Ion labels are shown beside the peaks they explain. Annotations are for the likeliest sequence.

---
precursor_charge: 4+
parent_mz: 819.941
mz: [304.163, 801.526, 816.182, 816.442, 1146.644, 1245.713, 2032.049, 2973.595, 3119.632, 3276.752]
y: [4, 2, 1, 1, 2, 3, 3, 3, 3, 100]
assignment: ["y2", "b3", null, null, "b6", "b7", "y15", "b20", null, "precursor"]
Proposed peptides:
1. [TMT6plex]-VK[TMT6plex]DTEDVPMILVGNK[TMT6plex]C[Propionamide]DLEDER (0.60)
Precursor neutral mass: 3275.735 Da

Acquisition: Sample species: Mus musculus. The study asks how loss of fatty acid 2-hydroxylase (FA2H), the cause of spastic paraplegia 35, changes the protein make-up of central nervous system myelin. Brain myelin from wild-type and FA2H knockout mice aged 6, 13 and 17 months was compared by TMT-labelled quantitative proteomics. Experimental condition: material: brain myelin; mixed conditions: wild type and FA2H knockout at 6, 13 and 17 months. Digestion enzyme: trypsin. Acquired on LTQ Orbitrap Velos. The peak lists were processed by MaxQuant, which moves fragments of known charge to their 1+ m/z.